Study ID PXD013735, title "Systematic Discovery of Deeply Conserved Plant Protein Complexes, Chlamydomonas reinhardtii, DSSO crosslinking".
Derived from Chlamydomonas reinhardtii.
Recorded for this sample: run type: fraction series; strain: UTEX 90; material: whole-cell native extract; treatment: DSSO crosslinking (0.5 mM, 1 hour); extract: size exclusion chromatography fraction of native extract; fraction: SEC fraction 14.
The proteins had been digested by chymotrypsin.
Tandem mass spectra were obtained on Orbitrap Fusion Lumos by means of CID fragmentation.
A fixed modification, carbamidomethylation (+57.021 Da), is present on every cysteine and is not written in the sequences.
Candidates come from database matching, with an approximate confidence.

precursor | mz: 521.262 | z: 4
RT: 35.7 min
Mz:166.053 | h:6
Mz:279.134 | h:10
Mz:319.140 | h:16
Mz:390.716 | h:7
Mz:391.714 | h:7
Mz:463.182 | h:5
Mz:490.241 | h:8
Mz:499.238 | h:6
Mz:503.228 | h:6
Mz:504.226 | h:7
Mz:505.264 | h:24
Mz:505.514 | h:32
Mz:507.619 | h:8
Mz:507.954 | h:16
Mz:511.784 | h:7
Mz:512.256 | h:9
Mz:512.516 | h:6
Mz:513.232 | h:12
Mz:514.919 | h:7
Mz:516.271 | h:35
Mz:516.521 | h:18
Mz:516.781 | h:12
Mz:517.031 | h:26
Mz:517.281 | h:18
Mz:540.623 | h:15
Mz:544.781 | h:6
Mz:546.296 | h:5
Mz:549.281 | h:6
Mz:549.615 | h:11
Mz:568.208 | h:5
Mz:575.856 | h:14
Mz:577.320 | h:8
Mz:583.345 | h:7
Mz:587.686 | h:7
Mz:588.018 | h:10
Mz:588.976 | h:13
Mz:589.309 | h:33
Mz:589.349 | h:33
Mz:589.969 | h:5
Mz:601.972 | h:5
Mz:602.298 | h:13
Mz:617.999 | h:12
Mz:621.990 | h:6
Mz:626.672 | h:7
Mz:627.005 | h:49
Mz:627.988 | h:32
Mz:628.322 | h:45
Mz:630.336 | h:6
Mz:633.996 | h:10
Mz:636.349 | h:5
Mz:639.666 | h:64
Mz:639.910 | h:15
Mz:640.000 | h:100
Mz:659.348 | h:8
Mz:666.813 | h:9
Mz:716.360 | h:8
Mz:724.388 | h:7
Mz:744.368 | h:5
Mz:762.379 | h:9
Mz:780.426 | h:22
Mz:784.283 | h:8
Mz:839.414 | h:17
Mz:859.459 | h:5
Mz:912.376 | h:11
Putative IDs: no confident match
Measured neutral mass: 2081.019 Da